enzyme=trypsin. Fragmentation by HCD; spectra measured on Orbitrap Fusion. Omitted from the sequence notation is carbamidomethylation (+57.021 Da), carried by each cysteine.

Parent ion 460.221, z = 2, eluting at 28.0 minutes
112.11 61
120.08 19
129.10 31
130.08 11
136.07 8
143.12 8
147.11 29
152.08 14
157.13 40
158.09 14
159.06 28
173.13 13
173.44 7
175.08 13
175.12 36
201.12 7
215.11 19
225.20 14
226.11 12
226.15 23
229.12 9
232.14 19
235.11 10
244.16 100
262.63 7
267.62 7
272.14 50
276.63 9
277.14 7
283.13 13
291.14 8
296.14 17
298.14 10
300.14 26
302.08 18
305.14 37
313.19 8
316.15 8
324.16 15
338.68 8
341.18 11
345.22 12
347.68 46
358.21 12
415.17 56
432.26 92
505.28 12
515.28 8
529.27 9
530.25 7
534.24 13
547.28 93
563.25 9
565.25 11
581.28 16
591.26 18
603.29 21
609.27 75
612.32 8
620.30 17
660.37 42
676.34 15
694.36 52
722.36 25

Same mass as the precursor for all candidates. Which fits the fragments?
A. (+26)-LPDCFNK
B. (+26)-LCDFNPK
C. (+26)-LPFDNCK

Option B, (+26)-LCDFNPK.

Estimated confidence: 90%
Peak labels: [(244.16, "y2"), (112.11, "a1"), (415.17, "b3"), (272.14, "a2"), (129.10, "y1-H2O"), (147.11, "y1"), (300.14, "b2"), (226.15, "y2-H2O"), (120.08, "Imm-F"), (620.30, "y5"), (505.28, "y4"), (358.21, "y3"), (130.08, "y1-NH3"), (341.18, "y3-NH3")]